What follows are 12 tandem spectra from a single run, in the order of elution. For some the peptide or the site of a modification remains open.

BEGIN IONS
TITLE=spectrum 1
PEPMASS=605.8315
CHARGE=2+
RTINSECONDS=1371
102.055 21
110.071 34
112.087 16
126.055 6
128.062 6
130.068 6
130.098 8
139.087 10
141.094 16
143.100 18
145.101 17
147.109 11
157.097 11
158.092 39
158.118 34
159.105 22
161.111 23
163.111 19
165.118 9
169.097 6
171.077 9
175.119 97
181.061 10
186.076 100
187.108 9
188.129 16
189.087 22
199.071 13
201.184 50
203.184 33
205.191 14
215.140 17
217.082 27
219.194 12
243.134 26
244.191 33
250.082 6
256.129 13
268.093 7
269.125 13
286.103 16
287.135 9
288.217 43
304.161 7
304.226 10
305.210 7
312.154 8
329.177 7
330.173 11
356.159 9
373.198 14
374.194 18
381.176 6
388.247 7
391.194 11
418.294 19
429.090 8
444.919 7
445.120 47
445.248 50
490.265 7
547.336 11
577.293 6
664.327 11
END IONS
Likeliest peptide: [iTRAQ8plex]-LESSVSER [high]
Calculated monoisotopic mass: 1209.6508 Da | Mass error: -1.9 ppm | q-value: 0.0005
What each peak is: 102.06: immonium E, 112.09: immonium R-NH3, 158.09: y1-NH3+, 175.12: y1+, 287.14: y2-NH3+, 304.16: y2+, 305.21: tag ion, 391.19: y3+, 418.29: b1+, 490.27: y4+, 547.34: b2+, 577.29: y5+, 664.33: y6+

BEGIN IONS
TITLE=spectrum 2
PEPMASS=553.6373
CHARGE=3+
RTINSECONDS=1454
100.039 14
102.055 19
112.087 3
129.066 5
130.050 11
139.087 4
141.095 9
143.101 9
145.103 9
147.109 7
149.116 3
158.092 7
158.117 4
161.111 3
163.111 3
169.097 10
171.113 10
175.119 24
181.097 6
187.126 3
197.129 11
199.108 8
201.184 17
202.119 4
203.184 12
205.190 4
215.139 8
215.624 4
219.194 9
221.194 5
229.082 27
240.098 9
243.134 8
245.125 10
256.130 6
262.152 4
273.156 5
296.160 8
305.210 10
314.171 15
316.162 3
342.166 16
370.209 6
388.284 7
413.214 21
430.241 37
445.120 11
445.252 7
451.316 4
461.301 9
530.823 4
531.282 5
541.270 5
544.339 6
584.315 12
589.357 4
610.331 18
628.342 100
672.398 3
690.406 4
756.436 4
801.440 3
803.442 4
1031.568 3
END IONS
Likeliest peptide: [Acetyl]-GEIEQK[iTRAQ8plex]PTPASR [high]
Calculated monoisotopic mass: 1657.8942 Da | Mass error: -2.5 ppm | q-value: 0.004
What each peak is: 100.04: b1+, 102.06: immonium E, 112.09: immonium R-NH3, 158.09: y1-NH3+, 169.10: int PA, 171.11: int PT-CO, 175.12: y1+, 181.10: int PT-H2O, 199.11: int PT, 215.14: int EI-CO, 215.62: y4++, 229.08: b2+, 243.13: int EI, 245.13: y2-NH3+, 256.13: int PAS, 262.15: y2+, 296.16: int PTP, 305.21: tag ion, 314.17: a3+, 316.16: y3-NH3+, 342.17: b3+, 413.21: y4-NH3+, 430.24: y4+, 530.82: y7++, 610.33: y6-H2O+, 628.34: y6+, 672.40: int EQK[iTRAQ8plex]-H2O, 690.41: int EQK[iTRAQ8plex], 1031.57: b6+

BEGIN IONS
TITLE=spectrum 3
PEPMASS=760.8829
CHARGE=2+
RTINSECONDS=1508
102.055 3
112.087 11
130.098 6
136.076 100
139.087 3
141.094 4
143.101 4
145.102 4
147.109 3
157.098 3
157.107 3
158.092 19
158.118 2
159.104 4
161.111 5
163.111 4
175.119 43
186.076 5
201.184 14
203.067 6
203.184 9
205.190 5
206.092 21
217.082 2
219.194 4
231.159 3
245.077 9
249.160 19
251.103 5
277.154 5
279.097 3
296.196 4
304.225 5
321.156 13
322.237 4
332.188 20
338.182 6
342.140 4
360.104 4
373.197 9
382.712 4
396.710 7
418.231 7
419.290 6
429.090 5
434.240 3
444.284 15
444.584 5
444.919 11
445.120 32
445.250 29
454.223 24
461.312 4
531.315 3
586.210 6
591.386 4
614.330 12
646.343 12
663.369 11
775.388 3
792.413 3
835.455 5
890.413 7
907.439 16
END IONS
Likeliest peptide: [iTRAQ8plex]-RSDEDYLYR [high]
Calculated monoisotopic mass: 1519.7574 Da | Mass error: -4.0 ppm | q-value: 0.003
What each peak is: 102.06: immonium E, 112.09: immonium R-NH3, 136.08: immonium Y, 157.11: y1-H2O+, 158.09: y1-NH3+, 175.12: y1+, 203.07: int SD, 217.08: int DE-CO, 245.08: int DE, 249.16: int YL-CO, 251.10: int DY-CO, 277.15: int YL, 279.10: int DY, 321.16: y2-NH3+, 338.18: y2+, 360.10: int DED, 396.71: b4++, 434.24: y3-NH3+, 454.22: b5++, 461.31: b1+, 531.32: b2-NH3+, 614.33: y4+, 646.34: b3-NH3+, 663.37: b3+, 775.39: b4-NH3+, 792.41: b4+, 890.41: b5-NH3+, 907.44: b5+

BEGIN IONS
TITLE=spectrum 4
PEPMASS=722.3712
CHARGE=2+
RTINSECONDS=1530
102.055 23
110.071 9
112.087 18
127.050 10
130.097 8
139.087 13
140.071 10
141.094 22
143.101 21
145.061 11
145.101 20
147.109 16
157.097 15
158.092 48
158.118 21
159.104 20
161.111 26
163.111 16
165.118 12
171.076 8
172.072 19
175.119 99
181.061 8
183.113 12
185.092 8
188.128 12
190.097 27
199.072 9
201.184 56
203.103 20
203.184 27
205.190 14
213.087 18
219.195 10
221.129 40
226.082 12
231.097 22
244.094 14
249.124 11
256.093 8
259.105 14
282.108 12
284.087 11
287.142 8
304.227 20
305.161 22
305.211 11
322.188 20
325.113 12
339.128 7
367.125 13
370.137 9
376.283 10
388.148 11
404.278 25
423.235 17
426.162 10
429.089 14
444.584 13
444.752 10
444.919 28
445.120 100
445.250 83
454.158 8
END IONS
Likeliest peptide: [iTRAQ8plex]-VTESGNETFR [fairly high]
Calculated monoisotopic mass: 1442.7308 Da | Mass error: -2.1 ppm | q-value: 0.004
What each peak is: 102.06: immonium E, 112.09: immonium R-NH3, 158.09: y1-NH3+, 175.12: y1+, 305.16: y2-NH3+, 305.21: tag ion, 322.19: y2+, 376.28: a1+, 404.28: b1+, 423.24: y3+

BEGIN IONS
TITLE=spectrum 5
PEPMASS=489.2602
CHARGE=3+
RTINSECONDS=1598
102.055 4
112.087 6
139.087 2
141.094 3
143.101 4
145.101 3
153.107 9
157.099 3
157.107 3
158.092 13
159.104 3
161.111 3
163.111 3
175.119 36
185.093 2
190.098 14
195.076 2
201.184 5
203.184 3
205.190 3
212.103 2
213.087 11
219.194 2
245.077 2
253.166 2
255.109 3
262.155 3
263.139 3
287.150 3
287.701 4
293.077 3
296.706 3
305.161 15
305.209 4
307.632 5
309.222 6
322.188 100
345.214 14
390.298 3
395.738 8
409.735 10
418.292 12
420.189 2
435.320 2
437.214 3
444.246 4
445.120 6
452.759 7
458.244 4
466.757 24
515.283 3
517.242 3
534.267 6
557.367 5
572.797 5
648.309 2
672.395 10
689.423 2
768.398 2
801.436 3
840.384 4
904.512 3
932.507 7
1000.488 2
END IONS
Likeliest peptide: [iTRAQ8plex]-LRDENPDFR [high]
Calculated monoisotopic mass: 1464.7628 Da | Mass error: -2.7 ppm | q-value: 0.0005
What each peak is: 102.06: immonium E, 112.09: immonium R-NH3, 157.11: y1-H2O+, 158.09: y1-NH3+, 175.12: y1+, 185.09: int PD-CO, 212.10: int NP, 213.09: int PD, 245.08: int DE, 287.70: b2++, 305.16: y2-NH3+, 305.21: tag ion, 322.19: y2+, 345.21: b3++, 390.30: a1+, 409.74: b4++, 418.29: b1+, 420.19: y3-NH3+, 437.21: y3+, 458.24: b5-NH3++, 466.76: b5++, 515.28: b6++, 517.24: y4-NH3+, 534.27: y4+, 557.37: b2-NH3+, 572.80: b7++, 648.31: y5+, 672.40: b3-NH3+, 689.42: b3+, 801.44: b4-NH3+, 904.51: a5+, 932.51: b5+

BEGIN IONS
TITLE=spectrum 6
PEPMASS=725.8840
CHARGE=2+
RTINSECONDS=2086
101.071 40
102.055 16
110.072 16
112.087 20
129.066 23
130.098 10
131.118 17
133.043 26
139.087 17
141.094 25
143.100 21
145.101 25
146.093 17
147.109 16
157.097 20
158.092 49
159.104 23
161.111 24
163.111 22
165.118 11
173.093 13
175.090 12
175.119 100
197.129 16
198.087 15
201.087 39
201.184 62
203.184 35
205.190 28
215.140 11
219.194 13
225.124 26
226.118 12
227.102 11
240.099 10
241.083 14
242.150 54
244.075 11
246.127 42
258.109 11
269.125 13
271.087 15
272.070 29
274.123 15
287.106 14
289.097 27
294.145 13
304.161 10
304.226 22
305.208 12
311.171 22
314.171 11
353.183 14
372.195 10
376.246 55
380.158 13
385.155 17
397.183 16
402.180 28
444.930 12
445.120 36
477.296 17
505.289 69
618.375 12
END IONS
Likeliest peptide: [iTRAQ8plex]-AEIQC[Carbamidomethyl]LQER [high]
Calculated monoisotopic mass: 1449.7553 Da | Mass error: -1.3 ppm | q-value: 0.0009
What each peak is: 101.07: immonium Q, 102.06: immonium E, 112.09: immonium R-NH3, 133.04: immonium C(cam), 158.09: y1-NH3+, 175.12: y1+, 304.16: y2+, 305.21: tag ion, 376.25: b1+, 402.18: int IQC[Carbamidomethyl], 477.30: a2+, 505.29: b2+, 618.38: b3+

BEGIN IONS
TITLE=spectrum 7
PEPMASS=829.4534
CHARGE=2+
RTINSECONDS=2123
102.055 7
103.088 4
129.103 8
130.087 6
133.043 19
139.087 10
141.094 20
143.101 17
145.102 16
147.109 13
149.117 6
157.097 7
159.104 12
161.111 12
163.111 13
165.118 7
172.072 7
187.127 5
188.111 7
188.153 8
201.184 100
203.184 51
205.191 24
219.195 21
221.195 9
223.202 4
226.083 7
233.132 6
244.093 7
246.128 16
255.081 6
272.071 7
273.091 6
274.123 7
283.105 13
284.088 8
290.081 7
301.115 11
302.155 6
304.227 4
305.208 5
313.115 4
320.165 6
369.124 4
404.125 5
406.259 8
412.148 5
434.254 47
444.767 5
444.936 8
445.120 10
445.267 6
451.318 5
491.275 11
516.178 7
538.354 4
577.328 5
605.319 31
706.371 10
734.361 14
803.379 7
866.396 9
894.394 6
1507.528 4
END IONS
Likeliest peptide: [iTRAQ8plex]-EGNEC[Carbamidomethyl]LLSK[iTRAQ8plex] [high]
Calculated monoisotopic mass: 1656.8966 Da | Mass error: -2.6 ppm | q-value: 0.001
What each peak is: 102.06: immonium E, 133.04: immonium C(cam), 305.21: tag ion, 406.26: a1+, 434.25: b1+, 451.32: y1+, 491.28: b2+, 538.35: y2+, 577.33: a3+, 605.32: b3+, 706.37: a4+, 734.36: b4+, 866.40: a5+, 894.39: b5+

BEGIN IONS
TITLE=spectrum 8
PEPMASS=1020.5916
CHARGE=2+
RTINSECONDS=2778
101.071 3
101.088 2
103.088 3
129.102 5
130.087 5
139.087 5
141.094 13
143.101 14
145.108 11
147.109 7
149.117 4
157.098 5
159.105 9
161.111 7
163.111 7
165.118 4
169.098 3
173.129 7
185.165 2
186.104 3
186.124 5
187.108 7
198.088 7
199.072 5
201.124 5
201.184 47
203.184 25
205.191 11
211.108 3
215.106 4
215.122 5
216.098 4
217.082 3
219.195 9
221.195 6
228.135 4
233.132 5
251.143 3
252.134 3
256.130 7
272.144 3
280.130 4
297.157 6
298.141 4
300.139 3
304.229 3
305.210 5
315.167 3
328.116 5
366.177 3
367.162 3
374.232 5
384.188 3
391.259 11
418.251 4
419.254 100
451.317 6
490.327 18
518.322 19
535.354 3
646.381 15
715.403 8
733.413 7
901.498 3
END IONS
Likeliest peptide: [iTRAQ8plex]-NVQSVSIVDTELK[iTRAQ8plex] [fairly high]
Calculated monoisotopic mass: 2039.1724 Da | Mass error: -1.8 ppm | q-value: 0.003
What each peak is: 101.07: immonium Q, 297.16: int VQS-H2O, 305.21: tag ion, 315.17: int VQS, 391.26: a1+, 419.25: b1+, 451.32: y1+, 490.33: a2+, 518.32: b2+, 646.38: b3+, 715.40: b4-H2O+, 733.41: b4+, 901.50: b6-H2O+

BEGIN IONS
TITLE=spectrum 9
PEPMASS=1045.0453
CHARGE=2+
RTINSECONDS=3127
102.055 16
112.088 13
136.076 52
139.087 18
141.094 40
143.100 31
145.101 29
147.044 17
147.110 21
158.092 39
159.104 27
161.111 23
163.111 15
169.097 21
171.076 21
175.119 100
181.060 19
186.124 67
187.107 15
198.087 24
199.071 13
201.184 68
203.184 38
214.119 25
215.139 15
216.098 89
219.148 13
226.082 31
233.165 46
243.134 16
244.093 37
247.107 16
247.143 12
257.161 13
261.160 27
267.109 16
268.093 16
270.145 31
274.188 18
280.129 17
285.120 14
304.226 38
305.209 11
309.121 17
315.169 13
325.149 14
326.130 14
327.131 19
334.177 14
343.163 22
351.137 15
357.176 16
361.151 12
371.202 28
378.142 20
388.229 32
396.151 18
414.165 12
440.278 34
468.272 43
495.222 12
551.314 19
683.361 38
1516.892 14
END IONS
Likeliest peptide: [iTRAQ8plex]-YTNVENTSVFLENVR [fairly high]
Calculated monoisotopic mass: 2088.0794 Da | Mass error: -1.6 ppm | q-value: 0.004
What each peak is: 102.06: immonium E, 112.09: immonium R-NH3, 136.08: immonium Y, 158.09: y1-NH3+, 175.12: y1+, 257.16: y2-NH3+, 274.19: y2+, 305.21: tag ion, 315.17: int TNV, 325.15: int NVE-H2O, 334.18: int SVF, 343.16: int NVE, 357.18: int LEN, 371.20: y3-NH3+, 388.23: y3+, 440.28: a1+, 468.27: b1+, 551.31: b2-H2O+, 683.36: b3+

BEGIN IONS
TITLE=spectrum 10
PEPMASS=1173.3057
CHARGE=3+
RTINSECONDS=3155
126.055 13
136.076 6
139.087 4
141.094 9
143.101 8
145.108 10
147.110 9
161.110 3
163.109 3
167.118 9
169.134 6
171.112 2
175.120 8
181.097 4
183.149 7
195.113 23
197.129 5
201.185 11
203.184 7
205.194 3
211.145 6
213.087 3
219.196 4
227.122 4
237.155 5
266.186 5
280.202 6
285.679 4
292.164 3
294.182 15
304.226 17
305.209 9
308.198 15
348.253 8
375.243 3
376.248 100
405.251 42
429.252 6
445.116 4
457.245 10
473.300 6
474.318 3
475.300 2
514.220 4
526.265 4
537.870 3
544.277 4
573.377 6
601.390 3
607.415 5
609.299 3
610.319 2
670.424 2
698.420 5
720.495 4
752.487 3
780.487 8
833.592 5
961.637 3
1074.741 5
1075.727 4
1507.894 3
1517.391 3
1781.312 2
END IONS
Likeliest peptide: [iTRAQ8plex]-APPPLPPVYSM[Oxidation]ETETPTAEDIQLLK[iTRAQ8plex]R [fairly high]
Calculated monoisotopic mass: 3516.8999 Da | Mass error: -1.3 ppm | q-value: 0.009
What each peak is: 136.08: immonium Y, 175.12: y1+, 292.16: int PPP, 294.18: int PPV, 305.21: tag ion, 308.20: int PPL, 348.25: a1+, 376.25: b1+, 405.25: int PPPL, 457.25: int PPVY, 473.30: b2+, 514.22: int PTAED, 537.87: y6++, 544.28: int PPVYS, 607.42: y2+, 720.50: y3+, 752.49: a5+, 780.49: b5+, 833.59: y4+, 961.64: y5+, 1074.74: y6+, 1075.73: y6+ iso1

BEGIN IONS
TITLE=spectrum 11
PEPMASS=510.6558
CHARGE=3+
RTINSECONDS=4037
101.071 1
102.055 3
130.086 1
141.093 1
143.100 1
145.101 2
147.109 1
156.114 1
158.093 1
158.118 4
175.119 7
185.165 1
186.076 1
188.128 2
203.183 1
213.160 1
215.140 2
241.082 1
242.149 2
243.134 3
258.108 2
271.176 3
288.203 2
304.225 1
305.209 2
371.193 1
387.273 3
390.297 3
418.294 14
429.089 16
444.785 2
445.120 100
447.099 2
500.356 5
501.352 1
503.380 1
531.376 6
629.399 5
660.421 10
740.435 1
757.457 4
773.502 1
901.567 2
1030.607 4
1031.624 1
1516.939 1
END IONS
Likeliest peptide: [iTRAQ8plex]-LLELQELVLR [high]
Calculated monoisotopic mass: 1528.9495 Da | Mass error: -2.6 ppm | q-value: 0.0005
What each peak is: 101.07: immonium Q, 102.06: immonium E, 158.09: y1-NH3+, 175.12: y1+, 271.18: y2-NH3+, 288.20: y2+, 305.21: tag ion, 371.19: int ELQ, 387.27: y3+, 390.30: a1+, 418.29: b1+, 500.36: y4+, 501.35: y4+ iso1, 503.38: a2+, 531.38: b2+, 629.40: y5+, 660.42: b3+, 740.44: y6-NH3+, 757.46: y6+, 773.50: b4+, 901.57: b5+, 1030.61: b6+, 1031.62: b6+ iso1

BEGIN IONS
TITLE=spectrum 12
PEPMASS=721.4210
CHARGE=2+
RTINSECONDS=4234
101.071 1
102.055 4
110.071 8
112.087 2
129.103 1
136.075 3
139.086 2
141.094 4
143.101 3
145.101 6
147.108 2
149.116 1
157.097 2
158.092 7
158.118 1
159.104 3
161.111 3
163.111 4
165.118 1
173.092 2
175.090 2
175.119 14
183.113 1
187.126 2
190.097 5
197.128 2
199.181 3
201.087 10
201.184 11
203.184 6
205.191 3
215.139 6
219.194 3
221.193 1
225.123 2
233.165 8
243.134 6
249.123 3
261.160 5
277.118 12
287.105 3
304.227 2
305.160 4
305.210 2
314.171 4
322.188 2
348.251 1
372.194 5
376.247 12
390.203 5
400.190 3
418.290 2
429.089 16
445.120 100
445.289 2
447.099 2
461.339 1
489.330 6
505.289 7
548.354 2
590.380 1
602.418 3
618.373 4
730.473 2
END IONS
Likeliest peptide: [iTRAQ8plex]-AELFELLFR [low]; else [iTRAQ8plex]-AEIFEIIFR [low]
Mass alone cannot separate the I and L versions.
What each peak is, assuming the first: 102.06: immonium E, 112.09: immonium R-NH3, 158.09: y1-NH3+, 175.12: y1+, 305.16: y2-NH3+, 305.21: tag ion, 322.19: y2+, 348.25: a1+, 376.25: b1+, 505.29: b2+, 548.35: y4+, 590.38: a3+, 618.37: b3+

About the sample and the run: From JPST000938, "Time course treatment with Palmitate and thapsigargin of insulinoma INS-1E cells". The sample is from Rattus rattus. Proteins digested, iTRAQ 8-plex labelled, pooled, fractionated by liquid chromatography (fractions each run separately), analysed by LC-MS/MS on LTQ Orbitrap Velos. Sample details: material: INS-1E insulinoma cells; strain: INS-1E. Enzyme: trypsin. The measurements used LTQ Orbitrap Velos as the mass spectrometer and HCD for fragmentation.